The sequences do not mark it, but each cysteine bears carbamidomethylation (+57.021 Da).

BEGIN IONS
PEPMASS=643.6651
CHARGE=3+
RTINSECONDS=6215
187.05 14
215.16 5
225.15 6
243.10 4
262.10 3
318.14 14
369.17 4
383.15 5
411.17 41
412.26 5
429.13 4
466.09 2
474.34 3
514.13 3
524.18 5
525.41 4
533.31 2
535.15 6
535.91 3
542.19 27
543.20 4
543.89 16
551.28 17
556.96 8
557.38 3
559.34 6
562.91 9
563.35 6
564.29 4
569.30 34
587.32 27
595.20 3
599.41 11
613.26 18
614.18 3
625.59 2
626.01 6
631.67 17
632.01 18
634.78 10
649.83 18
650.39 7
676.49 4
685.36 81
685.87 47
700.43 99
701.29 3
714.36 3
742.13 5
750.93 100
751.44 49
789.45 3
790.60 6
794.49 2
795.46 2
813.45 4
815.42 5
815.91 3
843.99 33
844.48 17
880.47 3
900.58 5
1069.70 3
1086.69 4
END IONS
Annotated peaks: y8 = 794.49; y11 = 1069.70; y12++ = 599.41; y13++ = 649.83; y14++ = 685.36; y15++ = 750.93; y16++ = 815.42; y17++ = 843.99; y18++ = 900.58; b2 = 243.10; b4 = 429.13; b2-H2O = 225.15; b4-H2O = 411.17; b5-H2O = 542.19; b6-H2O = 613.26; b7-H2O = 714.36; b4-H2O iso1 = 412.26; b5-H2O iso1 = 543.20; b6-H2O iso1 = 614.18
Ranked matches:
1. ELGEMATQFGAGLVHLGAK, probability 0.99
Error: -4.7 ppm
Intensity explained: 42%
Backbone bonds with an ion: 9 of 18
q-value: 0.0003
Order not shown by the fragments: F9-A11, G12-K19

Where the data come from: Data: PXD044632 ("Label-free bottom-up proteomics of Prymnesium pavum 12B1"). Taxon: Prymnesium parvum. Sample details: strain: 12B1; material: lyophilized cell pellet; extract: tryptic peptides (urea/SDS lysate). The proteins were cleaved with trypsin. Instrument: Orbitrap Fusion (fragmentation by CID). The fragment scans are low resolution (about ±0.5 m/z).